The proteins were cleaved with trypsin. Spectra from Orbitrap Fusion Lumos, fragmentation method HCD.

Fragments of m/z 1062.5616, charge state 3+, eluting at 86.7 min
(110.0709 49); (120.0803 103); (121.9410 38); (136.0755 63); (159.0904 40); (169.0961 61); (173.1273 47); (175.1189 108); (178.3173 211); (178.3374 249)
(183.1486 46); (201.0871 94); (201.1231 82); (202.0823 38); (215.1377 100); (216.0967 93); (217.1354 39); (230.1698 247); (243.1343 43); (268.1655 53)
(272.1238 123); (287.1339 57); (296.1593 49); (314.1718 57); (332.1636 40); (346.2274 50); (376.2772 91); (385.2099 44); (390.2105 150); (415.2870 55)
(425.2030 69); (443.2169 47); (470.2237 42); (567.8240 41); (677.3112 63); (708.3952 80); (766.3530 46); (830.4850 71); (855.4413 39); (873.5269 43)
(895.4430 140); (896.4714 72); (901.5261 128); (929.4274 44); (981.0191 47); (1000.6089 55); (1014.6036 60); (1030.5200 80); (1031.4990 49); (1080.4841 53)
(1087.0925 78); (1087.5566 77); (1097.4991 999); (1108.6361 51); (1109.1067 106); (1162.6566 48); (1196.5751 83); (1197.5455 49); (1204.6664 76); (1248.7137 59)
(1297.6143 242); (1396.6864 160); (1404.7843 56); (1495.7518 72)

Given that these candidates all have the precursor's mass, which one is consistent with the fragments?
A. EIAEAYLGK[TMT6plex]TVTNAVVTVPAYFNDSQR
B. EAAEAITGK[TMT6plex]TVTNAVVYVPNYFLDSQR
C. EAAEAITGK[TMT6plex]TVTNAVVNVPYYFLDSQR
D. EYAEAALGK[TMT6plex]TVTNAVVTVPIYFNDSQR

Answer: A

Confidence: 0.99
Assigned peaks: y1 at 175.1189; y3 at 390.2105; y6 at 766.3530; y7 at 929.4274; y9 at 1097.4991; y10 at 1196.5751; y11 at 1297.6143; y12 at 1396.6864; y13 at 1495.7518; b2 at 243.1343; b3 at 314.1718; b4 at 443.2169; b6 at 677.3112; b9 at 1204.6664; b11 at 1404.7843; y9-NH3 at 1080.4841; b3-H2O at 296.1593; b4-H2O at 425.2030; a2 at 215.1377; int PA at 169.0961; int TV-CO at 173.1273; int AE at 201.0871; int TV at 201.1231; int TN at 216.0967; int VPA at 268.1655; int AEA at 272.1238; int TNA at 287.1339; int PAY at 332.1636; int IAEA at 385.2099; int GK[TMT6plex] at 415.2870; imm. F at 120.0803; imm. Y at 136.0755; tag ion at 230.1698